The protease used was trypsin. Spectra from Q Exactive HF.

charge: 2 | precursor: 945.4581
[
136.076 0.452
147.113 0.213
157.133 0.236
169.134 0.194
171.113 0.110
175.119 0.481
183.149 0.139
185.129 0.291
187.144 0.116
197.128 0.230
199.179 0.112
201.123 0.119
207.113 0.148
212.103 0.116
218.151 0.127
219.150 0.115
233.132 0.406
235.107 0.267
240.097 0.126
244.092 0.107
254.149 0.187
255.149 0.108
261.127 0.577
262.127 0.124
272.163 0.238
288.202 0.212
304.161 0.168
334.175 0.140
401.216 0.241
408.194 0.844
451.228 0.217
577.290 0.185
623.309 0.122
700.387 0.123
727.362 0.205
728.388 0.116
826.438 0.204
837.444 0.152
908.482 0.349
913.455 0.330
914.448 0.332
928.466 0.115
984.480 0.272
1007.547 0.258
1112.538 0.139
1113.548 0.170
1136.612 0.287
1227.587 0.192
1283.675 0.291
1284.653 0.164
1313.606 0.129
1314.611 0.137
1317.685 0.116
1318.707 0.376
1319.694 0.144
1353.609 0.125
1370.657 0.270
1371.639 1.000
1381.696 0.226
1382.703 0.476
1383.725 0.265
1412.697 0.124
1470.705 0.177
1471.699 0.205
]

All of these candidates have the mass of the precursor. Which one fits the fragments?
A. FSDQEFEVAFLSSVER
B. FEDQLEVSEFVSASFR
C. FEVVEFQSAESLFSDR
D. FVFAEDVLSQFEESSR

A fits best. Count of matched b and y ions: 11 for A, 1 for B, 1 for C and 2 for D.

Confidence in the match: 0.90
Annotation:
- y1, 175.119
- a2, 207.113
- b2, 235.107
- y2, 304.161
- y5, 577.290
- y7, 837.444
- y8, 908.482
- y9, 1007.547
- y10, 1136.612
- y11, 1283.675
- b11, 1313.606
- b11 M+1, 1314.611
- y12, 1412.697
Likely also present: M(+15.99)IFVPSSLNFLSLM(+15.99)EK, 2+, precursor 944.48. Ions: y1 147.113, b2 261.127, b3 408.194, y5 623.309, y11 1284.653, y12 1381.696